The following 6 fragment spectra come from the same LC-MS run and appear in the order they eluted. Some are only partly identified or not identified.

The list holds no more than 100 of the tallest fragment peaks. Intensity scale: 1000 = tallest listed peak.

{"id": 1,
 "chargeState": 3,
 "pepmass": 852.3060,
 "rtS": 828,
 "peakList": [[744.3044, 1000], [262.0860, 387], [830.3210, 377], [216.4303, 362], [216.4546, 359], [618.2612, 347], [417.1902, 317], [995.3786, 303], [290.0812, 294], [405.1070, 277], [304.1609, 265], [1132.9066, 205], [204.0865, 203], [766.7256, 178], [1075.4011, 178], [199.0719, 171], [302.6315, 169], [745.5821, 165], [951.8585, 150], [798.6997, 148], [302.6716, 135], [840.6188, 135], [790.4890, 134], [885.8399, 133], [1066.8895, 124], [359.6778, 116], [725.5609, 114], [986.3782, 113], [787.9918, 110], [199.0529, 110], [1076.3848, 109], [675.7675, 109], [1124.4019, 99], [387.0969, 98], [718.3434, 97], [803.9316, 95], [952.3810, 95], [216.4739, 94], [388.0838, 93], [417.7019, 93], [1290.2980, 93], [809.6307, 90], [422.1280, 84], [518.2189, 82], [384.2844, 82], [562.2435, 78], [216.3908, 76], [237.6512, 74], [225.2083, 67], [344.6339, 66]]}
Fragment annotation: y2 (304.1609); y4 (562.2435); y5 (718.3434); y5^2 (359.6778); y6^2 (417.1902); y8^2 (518.2189); y10^2 (618.2612); y11^2 (675.7675); y12^2 (744.3044); y14^2 (830.3210); y16^2 (951.8585); y17^2 (995.3786); y18^2 (1075.4011); y19^2 (1132.9066); b2 (290.0812); b3 (405.1070); y15-18^2 (885.8399); y17-18^2 (986.3782); y18-17^2 (1066.8895); y19-17^2 (1124.4019); b3-18 (387.0969); a2 (262.0860)
Top hit: C(cam)EDC(cam)SNEGDHDAESDDREEER as its M+1 isotope [confident]
Explained intensity: 58%; Species: Echinococcus multilocularis; Residues whose order the peaks leave open: C1-E2, N6-E7, G8-D9, A12-E13, S14-D15, E20-R21

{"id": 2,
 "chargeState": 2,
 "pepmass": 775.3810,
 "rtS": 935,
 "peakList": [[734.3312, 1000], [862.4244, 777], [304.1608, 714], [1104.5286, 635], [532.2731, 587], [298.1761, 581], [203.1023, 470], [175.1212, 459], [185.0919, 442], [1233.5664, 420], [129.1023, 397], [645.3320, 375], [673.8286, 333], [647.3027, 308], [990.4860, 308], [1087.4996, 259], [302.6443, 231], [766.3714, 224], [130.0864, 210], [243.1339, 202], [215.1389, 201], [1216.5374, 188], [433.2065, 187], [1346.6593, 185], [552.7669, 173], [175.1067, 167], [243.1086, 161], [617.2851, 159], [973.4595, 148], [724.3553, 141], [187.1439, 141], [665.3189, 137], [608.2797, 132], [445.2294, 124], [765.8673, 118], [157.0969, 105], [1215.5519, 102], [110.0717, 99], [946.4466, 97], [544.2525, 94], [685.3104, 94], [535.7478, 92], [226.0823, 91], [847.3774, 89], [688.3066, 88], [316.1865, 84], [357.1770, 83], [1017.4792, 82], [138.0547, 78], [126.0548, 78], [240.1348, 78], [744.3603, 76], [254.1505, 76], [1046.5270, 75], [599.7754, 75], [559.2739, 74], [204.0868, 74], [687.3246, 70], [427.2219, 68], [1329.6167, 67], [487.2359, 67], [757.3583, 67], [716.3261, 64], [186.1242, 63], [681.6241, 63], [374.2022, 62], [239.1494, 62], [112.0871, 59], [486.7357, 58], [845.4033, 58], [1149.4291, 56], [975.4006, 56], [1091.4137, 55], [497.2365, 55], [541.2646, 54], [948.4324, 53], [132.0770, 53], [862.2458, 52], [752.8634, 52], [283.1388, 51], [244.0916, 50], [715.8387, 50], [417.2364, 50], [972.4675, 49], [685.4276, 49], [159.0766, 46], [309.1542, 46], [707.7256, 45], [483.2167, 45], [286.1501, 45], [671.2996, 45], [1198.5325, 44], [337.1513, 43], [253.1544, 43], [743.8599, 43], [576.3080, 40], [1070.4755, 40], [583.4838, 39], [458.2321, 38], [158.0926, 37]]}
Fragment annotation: y1 (175.1212); y2 (304.1608); y3 (433.2065); y4 (532.2731); y5 (647.3027); y6 (734.3312); y7 (862.4244); y8 (990.4860); y9 (1104.5286); y9^2 (552.7669); y10 (1233.5664); y10^2 (617.2851); y11 (1346.6593); y11^2 (673.8286); y12^2 (724.3553); b2 (203.1023); b3 (316.1865); b4 (445.2294); b5 (559.2739); b6 (687.3246); b9 (1017.4792); y1-17 (158.0926); y2-18 (286.1501); y6-18 (716.3261); y7-17 (845.4033); y8-18 (972.4675); y8-17 (973.4595); y8-18^2 (486.7357); y8-17^2 (487.2359); y9-17 (1087.4996); y9-17^2 (544.2525); y10-18 (1215.5519); y10-17 (1216.5374); y10-18^2 (608.2797); y11-17 (1329.6167); y11-17^2 (665.3189); y12-17^2 (715.8387); b2-18 (185.0919); b3-18 (298.1761); b4-18 (427.2219); b5-18 (541.2646); a2 (175.1067); a4 (417.2364); prec-18^2 (765.8673); prec-17^2 (766.3714); TL-28 internal (187.1439); TL internal (215.1389); EN-18 internal (226.0823); NQ internal (243.1086); LE internal (243.1339); EN internal (244.0916); LEN internal (357.1770); NQKS internal (458.2321); imm R-17 (112.0871)
Top hit: TTLENQKSDVEER as its M+1 isotope [confident]
Explained intensity: 75%; Species: Echinococcus multilocularis; Residues whose order the peaks leave open: none

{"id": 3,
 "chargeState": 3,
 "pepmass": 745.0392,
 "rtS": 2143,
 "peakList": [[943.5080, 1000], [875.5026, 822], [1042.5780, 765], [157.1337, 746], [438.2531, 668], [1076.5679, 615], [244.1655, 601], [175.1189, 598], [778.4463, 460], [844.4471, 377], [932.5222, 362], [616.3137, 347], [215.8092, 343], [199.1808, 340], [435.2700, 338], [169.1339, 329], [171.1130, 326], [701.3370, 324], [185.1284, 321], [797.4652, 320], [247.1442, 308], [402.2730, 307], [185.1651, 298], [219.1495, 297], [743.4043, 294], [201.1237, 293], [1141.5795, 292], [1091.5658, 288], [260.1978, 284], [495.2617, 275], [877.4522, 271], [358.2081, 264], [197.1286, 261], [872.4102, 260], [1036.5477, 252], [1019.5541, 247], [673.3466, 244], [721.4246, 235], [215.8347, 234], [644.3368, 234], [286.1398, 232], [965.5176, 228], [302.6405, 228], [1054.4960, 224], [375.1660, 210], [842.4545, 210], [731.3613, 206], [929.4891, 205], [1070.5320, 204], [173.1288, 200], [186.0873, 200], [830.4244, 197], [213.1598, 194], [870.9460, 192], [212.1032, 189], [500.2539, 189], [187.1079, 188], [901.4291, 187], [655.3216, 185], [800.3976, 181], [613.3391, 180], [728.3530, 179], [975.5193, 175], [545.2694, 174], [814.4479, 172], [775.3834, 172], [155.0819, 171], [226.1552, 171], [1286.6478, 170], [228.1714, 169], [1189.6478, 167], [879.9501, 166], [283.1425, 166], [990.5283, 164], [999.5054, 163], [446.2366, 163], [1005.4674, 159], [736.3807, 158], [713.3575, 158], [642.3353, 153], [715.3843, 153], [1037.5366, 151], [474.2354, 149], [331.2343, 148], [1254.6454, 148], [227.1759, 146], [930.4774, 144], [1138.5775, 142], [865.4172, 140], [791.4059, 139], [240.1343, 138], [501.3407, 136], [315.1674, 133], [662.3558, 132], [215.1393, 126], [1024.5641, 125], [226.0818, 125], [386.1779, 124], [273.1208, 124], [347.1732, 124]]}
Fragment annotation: y2 (244.1655); y3 (358.2081); y4 (495.2617); y5 (642.3353); y7 (800.3976); y9 (999.5054); y9^2 (500.2539); y10 (1070.5320); y11 (1141.5795); y12 (1254.6454); b2 (185.1284); y2-18 (226.1552); a2 (157.1337)
Top hit: AIENQC(cam)YVIAAAQSAFHNPK as its M+1 isotope [fairly confident]
Explained intensity: 14%; Species: Echinococcus multilocularis; Residues whose order the peaks leave open: A1-I2, E3-V8, A12-Q13, S14-A15, P19-K20

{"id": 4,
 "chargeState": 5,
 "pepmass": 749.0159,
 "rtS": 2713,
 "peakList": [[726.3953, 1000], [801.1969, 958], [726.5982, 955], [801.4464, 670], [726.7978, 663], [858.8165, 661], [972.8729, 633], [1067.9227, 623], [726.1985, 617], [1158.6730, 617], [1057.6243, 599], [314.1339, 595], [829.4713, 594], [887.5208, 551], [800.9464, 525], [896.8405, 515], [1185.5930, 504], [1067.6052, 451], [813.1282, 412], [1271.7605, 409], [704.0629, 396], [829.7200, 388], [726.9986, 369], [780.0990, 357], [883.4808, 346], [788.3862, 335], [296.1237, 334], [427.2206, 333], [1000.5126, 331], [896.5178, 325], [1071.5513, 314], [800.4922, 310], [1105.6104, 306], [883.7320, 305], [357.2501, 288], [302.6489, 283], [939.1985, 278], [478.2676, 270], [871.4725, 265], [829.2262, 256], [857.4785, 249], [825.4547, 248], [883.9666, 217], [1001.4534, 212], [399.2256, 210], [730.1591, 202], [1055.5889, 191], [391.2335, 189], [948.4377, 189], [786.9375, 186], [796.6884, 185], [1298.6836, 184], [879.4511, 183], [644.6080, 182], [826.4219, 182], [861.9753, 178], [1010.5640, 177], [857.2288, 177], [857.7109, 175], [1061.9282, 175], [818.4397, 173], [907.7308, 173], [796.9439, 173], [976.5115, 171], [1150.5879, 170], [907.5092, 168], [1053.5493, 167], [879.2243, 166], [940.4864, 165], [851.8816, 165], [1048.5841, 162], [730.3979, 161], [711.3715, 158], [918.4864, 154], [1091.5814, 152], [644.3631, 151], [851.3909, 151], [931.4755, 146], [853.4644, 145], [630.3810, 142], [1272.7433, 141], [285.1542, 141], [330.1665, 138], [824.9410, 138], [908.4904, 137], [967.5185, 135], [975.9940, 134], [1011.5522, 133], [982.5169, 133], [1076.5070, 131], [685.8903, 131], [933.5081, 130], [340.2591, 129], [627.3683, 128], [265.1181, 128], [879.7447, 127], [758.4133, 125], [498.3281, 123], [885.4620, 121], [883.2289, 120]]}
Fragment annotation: y3 (357.2501); y7 (818.4397); y12^2 (685.8903); y19^2 (1055.5889); y19^3 (704.0629); y21^3 (780.0990); y22^3 (813.1282); y23^3 (858.8165); y24^3 (896.5178); y25^3 (939.1985); y26^3 (972.8729); y27^3 (1010.5640); y28^3 (1048.5841); y29^3 (1067.6052); y33^5 (726.1985); b4 (427.2206); b7 (711.3715); b10 (1053.5493); b9-17 (908.4904); a4 (399.2256); y33^5 iso1 (726.3953); y33^5 iso2 (726.5982); y33^5 iso3 (726.7978)
Top hit: IPSEIGNLTQLHVLDLAGNRLDRLPVSLTSC(cam)PLK as its M+1 isotope [tentative]

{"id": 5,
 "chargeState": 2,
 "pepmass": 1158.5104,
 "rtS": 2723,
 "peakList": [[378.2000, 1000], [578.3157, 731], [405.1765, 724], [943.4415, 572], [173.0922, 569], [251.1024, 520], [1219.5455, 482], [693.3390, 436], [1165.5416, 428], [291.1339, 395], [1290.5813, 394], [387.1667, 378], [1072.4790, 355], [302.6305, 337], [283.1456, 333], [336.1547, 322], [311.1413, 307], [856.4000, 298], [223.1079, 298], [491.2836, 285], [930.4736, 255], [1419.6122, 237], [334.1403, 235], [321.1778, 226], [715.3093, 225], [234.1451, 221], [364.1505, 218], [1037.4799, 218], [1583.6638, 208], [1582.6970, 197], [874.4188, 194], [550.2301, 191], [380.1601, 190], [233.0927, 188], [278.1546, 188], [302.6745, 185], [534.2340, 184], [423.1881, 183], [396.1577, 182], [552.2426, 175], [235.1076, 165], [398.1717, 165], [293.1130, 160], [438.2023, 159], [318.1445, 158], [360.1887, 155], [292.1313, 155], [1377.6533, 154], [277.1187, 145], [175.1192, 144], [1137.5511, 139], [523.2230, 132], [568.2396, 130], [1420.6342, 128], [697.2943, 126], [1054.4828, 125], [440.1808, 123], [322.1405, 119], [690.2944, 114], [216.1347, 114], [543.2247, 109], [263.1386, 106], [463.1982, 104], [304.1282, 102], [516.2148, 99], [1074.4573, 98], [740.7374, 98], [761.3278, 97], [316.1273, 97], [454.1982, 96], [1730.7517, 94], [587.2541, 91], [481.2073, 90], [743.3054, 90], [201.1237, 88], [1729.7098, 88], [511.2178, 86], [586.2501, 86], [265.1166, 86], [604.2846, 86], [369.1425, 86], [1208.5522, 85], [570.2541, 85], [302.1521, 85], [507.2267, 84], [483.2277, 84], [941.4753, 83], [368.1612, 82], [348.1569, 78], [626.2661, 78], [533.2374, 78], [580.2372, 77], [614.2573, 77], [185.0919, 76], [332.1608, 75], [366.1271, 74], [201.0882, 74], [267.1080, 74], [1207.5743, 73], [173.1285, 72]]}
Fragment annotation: y2 (234.1451); y3 (321.1778); y4 (378.2000); y5 (491.2836); y6 (578.3157); y7 (693.3390); y8 (856.4000); y9 (943.4415); y10 (1072.4790); y11 (1219.5455); y12 (1290.5813); y13 (1419.6122); y14 (1582.6970); b2 (173.0922); b3 (336.1547); b4 (423.1881); b5 (586.2501); y2-18 (216.1347); y4-18 (360.1887); y10-18 (1054.4828); b3-18 (318.1445); b4-18 (405.1765); b5-18 (568.2396); b6-18 (715.3093); SI-28 internal (173.1285); EA internal (201.0882); SI internal (201.1237); YS-28 internal (223.1079); YS-18 internal (233.0927); AY internal (235.1076); YS internal (251.1024); YE-28 internal (265.1166); FE internal (277.1187); YF-28 internal (283.1456); YE internal (293.1130); AYS-18 internal (304.1282); YF internal (311.1413); AYS internal (322.1405); EAF internal (348.1569); YEA internal (364.1505); SYD internal (366.1271); SYF-18 internal (380.1601); SYF internal (398.1717); FYE internal (440.1808); FYEA internal (511.2178); b5 iso1 (587.2541)
Top hit: TAYSYFYEAFESYDSIGSSK as its M+1 isotope [confident]
Explained intensity: 61%; Species: Echinococcus multilocularis; Residues whose order the peaks leave open: T1-A2, S19-K20

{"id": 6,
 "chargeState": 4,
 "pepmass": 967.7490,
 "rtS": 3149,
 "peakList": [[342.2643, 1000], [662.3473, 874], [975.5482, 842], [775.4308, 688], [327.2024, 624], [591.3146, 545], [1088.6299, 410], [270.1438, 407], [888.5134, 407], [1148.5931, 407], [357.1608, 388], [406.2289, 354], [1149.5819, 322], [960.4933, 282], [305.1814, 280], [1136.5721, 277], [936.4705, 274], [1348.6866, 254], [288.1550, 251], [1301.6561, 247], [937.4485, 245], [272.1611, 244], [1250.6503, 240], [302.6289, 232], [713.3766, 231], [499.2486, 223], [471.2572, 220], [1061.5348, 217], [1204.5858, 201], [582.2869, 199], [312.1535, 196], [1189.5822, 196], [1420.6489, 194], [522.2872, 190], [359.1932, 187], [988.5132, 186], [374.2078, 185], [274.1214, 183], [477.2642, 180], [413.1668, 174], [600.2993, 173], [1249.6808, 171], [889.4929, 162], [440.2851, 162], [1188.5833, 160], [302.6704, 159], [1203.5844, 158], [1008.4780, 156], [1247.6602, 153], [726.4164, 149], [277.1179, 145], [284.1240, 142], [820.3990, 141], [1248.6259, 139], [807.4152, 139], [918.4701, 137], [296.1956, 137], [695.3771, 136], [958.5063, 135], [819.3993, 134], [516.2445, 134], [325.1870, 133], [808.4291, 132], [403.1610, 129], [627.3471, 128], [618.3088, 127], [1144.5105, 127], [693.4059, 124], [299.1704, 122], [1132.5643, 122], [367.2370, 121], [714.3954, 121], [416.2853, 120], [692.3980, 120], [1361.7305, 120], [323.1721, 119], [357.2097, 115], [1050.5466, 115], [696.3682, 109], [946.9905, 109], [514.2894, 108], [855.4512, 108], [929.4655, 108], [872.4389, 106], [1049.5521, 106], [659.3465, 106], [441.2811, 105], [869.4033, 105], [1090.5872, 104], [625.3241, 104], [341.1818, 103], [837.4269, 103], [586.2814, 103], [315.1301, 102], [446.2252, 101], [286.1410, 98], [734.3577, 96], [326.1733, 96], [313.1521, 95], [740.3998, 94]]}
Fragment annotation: y3 (305.1814); y4 (406.2289); y5 (477.2642); y6 (591.3146); y7 (662.3473); y8 (775.4308); y9 (888.5134); y10 (975.5482); y11 (1088.6299); b3 (288.1550); b4 (359.1932); b5 (446.2252); b7 (618.3088); b18^2 (918.4701); b22^2 (1132.5643); b3-18 (270.1438); b4-18 (341.1818); b6-18 (499.2486); b7-18 (600.2993); b8-18 (713.3766); b11-18 (1090.5872); SLA internal (272.1611); PDA internal (284.1240); LAN internal (299.1704); KPT internal (327.2024); LEC(cam) internal (403.1610); PDAE internal (413.1668); ILEC(cam) internal (516.2445)
Top hit: SSLASATILYTC(cam)KPTGSPDAEILEC(cam)LISLLANATASK as its M+1 isotope [fairly confident]
Explained intensity: 40%; Residues whose order the peaks leave open: S1-L3, A6-T7, I8-P18, D19-I22, L23-L26, A35-K37

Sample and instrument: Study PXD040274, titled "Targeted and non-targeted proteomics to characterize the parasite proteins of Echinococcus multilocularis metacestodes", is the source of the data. The sample was prepared from Echinococcus multilocularis. Enzymatic digestion was performed using trypsin. Ions fragmented via HCD.